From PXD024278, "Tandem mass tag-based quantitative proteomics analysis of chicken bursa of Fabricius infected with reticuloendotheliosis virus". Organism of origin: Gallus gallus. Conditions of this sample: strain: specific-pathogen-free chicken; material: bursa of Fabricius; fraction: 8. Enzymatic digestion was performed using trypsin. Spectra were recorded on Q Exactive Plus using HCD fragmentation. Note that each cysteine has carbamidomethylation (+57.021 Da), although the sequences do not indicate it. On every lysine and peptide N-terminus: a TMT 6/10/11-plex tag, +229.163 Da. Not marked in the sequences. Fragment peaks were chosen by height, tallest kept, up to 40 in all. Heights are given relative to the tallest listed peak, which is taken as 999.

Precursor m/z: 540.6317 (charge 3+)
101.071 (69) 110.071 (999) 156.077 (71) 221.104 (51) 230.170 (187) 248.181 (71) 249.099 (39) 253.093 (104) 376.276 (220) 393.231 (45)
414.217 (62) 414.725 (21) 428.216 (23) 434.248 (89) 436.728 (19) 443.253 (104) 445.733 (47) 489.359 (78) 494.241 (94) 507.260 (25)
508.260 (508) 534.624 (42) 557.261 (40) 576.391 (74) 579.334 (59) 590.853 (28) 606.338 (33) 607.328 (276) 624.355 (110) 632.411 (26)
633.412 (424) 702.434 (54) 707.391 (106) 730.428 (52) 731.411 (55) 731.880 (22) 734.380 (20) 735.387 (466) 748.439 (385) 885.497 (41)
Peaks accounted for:
Imm-Q: 101.071
Imm-H: 110.071
whole tag: 230.170
internal HN(deam): 253.093
y1: 376.276
b1: 393.231
b5-NH3^2: 428.216
y6-H2O^2: 434.248
b5^2: 436.728
y6^2: 443.253
y2: 489.359
b6^2: 494.241
b2: 508.260
precursor-H2O^3: 534.624
b8-H2O^2: 557.261
y3: 576.391
a3: 579.334
b3: 607.328
y4: 633.412
a4: 707.391
y5-H2O: 730.428
y5-NH3: 731.411
b4: 735.387
y5: 748.439
y6: 885.497
Matches:
1) YDVQHN(deam)GSLK (prob. 99%)
Monoisotopic mass: 1618.8721 Da; Explained intensity: 87%; Cleavages seen: 9 of 9; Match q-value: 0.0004; From protein: Inositol hexakisphosphate and diphosphoinositol-pentakisphosphate kinase (PPIP5K2, A0A1D5P1M9); Protein positions: 742-751; Protein's organism: Gallus gallus; Residues the ladder does not order: none